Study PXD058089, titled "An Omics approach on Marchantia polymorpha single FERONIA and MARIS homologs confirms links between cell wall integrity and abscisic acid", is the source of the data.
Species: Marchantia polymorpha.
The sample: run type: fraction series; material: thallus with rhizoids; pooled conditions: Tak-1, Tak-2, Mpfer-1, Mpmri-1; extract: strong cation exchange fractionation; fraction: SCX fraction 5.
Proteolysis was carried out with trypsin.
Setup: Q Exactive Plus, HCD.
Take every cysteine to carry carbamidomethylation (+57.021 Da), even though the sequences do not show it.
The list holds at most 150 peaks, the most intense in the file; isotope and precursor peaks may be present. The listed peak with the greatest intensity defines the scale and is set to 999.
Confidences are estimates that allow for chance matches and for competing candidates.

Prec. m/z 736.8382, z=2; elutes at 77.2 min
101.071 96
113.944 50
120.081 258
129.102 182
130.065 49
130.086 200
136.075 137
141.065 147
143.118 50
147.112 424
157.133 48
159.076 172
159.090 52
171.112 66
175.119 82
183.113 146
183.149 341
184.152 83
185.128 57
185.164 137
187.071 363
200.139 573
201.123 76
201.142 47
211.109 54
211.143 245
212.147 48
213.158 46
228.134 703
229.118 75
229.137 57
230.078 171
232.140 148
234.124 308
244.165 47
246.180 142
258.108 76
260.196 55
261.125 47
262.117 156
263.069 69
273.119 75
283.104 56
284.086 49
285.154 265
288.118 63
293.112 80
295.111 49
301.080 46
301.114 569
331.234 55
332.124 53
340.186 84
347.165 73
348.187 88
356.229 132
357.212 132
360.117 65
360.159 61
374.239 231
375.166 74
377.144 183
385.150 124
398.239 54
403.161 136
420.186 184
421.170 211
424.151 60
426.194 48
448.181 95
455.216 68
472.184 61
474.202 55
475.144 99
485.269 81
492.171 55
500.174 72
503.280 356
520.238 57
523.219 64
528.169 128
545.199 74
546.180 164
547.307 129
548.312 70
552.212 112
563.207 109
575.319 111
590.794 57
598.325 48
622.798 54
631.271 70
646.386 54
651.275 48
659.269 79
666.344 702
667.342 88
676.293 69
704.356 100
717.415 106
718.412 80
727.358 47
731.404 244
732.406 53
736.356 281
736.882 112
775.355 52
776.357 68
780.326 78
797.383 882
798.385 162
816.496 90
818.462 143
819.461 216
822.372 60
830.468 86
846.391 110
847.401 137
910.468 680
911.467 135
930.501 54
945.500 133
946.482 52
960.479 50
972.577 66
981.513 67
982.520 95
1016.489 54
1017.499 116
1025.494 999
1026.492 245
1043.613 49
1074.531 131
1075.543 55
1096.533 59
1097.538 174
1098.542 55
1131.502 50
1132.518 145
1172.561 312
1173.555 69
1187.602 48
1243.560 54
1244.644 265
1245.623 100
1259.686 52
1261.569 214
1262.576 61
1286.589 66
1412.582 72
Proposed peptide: AN(deam)NFDLMYEQVK (confidence 98%)
Modifications: deamidation on N2; Formula: C65H97N15O22S; Precursor error: -2.4 ppm; Intensity explained: 58%; Bond coverage: 10 of 11; Protein match: Phosphoribulokinase (AXG93_4225s1160, A0A176WTE0); Location: 166-177; Protein's organism: Marchantia polymorpha; Measured neutral mass: 1471.662 Da
Annotated peaks: 147.112 y1, 246.180 y2, 374.239 y3, 503.280 y4, 666.344 y5, 797.383 y6, 910.468 y7, 1025.494 y8, 1172.561 y9, 187.071 b2, 301.114 b3, 448.181 b4, 563.207 b5, 676.293 b6, 129.102 y1-H2O, 130.086 y1-NH3, 356.229 y3-H2O, 357.212 y3-NH3, 485.269 y4-H2O, 283.104 b3-H2O, 284.086 b3-NH3, 545.199 b5-H2O, 546.180 b5-NH3, 659.269 b6-NH3, 159.076 a2, 273.119 a3, 420.186 a4, 200.139 QV-CO internal, 201.123 DL-CO internal, 228.134 QV internal, 229.118 DL internal, 230.078 N(deam)N internal, 234.124 NF-CO internal, 258.108 EQ internal, 262.117 NF internal, 293.112 YE internal, 295.111 MY internal, 360.159 DLM internal, 377.144 N(deam)NF internal, 403.161 YEQ-H2O internal, 421.170 YEQ internal, 424.151 MYE internal, 492.171 N(deam)NFD internal, 520.238 YEQV internal, 523.219 DLMY internal, 552.212 MYEQ internal, 101.071 Q immonium, 120.081 F immonium, 136.075 Y immonium, 201.142 QV-CO internal isotope, 229.137 QV internal isotope, 667.342 y5 isotope, 798.385 y6 isotope, 911.467 y7 isotope, 1026.492 y8 isotope, 1173.555 y9 isotope